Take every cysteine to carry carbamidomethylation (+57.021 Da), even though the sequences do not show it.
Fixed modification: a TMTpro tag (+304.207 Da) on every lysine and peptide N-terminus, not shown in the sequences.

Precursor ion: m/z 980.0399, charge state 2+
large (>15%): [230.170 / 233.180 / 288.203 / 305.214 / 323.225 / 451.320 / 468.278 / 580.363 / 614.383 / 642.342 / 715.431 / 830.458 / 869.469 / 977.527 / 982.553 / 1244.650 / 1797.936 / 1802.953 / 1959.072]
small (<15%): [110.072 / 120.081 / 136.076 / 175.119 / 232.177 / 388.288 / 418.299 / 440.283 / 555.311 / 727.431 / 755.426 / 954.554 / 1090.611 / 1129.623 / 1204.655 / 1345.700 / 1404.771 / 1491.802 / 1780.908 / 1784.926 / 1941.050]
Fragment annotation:
ion	m/z
y(1)+	451.32
y(2)+	614.38
y(3)+	715.43
y(4)+	830.46
y(5)+	977.53
y(6)+	1090.61
y(7)+	1204.66
y(9)+	1404.77
y(10)+	1491.80
b(1)+	468.28
b(2)+	555.31
b(3)+	642.34
b(4)+	755.43
b(5)+	869.47
b(6)+	982.55
b(7)+	1129.62
b(8)+	1244.65
b(9)+	1345.70
a(1)+	440.28
a(4)+	727.43
a(6)+	954.55
precursor+	1959.07
imm(F)	120.08
imm(Y)	136.08
whole tag	305.21
Candidates, best first:
1. YSSLNLFDTYK (prob. 99%)
Chemical formula: C79[13C]14H141N15[15N]4O26; Error: +0.3 ppm; Share of listed intensity explained: 65%; Bond coverage: 10 of 10; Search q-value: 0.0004; From protein: Protein PRRC2A (PRRC2A, A0A9F5IVD2); Position in protein: 17-27; Neutral mass: 1958.065 Da; Stretches of unproven order: none

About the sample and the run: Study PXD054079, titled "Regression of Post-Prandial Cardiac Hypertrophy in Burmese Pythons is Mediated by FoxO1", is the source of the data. Sample species: Python bivittatus. Experimental condition: material: heart ventricle tissue; mixed: pooled feeding timepoints (TMT multiplex). Digestion was done with trypsin. These spectra were measured on Q Exactive HF-X. Charge deconvolution was applied to those fragments whose charge was readable.